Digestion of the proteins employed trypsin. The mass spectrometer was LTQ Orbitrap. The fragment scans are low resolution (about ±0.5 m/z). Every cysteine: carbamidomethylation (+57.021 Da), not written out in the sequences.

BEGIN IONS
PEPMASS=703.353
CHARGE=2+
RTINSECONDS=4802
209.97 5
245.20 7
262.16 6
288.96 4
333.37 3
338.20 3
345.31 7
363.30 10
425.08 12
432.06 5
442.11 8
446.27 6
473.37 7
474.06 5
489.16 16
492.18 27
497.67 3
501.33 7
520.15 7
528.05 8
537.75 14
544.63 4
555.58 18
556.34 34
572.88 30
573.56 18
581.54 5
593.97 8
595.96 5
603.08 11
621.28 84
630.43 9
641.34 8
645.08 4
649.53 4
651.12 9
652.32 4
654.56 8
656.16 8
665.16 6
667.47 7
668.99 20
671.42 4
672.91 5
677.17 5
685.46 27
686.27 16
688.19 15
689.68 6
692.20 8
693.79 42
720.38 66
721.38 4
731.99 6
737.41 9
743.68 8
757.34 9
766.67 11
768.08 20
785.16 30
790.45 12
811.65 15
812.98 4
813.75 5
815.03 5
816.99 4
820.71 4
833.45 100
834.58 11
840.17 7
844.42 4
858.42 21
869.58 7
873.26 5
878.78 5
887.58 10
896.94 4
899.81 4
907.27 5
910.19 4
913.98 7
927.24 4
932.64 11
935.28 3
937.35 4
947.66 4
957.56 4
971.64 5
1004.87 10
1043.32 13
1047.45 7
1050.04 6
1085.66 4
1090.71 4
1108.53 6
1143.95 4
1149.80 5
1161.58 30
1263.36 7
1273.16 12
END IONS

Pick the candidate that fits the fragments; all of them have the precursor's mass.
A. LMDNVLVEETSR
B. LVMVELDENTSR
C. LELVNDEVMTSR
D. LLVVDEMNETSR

LMDNVLVEETSR, candidate A.

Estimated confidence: 99%
Ion assignments: 833.45 [y_7], 621.28 [y_5], 720.38 [y_6], 556.34 [b_5-NH3], 785.16 [b_7], 1161.58 [y_10], 492.18 [y_4], 1043.32 [b_9], 834.58 [y_7 13C], 932.64 [y_8], 363.30 [y_3], 262.16 [y_2], 446.27 [a_4], 721.38 [y_6 13C]